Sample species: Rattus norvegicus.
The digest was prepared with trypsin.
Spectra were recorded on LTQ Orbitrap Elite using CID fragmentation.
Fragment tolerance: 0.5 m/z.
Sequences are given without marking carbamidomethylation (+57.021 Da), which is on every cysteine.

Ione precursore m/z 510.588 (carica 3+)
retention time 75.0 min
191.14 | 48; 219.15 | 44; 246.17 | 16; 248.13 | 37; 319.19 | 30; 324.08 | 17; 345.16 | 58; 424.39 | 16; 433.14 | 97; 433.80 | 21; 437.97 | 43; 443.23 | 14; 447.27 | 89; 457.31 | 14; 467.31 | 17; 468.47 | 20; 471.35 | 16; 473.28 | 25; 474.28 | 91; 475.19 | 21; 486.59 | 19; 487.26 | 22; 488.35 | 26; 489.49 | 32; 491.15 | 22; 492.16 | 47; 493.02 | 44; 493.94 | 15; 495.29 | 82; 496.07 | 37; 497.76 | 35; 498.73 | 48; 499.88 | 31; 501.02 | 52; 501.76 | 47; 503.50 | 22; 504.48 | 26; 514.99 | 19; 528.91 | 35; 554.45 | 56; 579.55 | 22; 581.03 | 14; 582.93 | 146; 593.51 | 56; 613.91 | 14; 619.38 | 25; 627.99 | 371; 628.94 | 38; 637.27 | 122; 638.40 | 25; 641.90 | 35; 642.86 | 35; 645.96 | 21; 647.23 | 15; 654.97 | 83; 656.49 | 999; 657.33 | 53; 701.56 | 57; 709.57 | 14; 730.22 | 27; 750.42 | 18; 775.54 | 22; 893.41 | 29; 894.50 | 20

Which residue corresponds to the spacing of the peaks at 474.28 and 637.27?
The spacing comes out at 162.99. That corresponds to tyrosine (Y), residue mass 163.06.

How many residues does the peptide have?
The peptide is 13 residues long.

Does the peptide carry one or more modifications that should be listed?
No modification to report.

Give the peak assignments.
y3: 345.16
y4: 474.28
y5: 637.27
b8: 893.41
b9^2: 528.91
y11-H2O^2: 627.99
y4 iso1: 475.19
b8 iso1: 894.50

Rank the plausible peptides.
1. EKGYCAALYEGLR (0.90)

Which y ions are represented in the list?
y3, y4 and y5.

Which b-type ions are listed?
b8 and b9.

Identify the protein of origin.
Gametogenetin-binding protein 2 (Ggnbp2, Q6GVH5), residues 239 to 251 (other genes whose proteins hold it: 1).

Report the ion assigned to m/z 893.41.
m/z 893.41 is due to b8, that is, the first 8 residues (EKGYCAAL), charge 1+.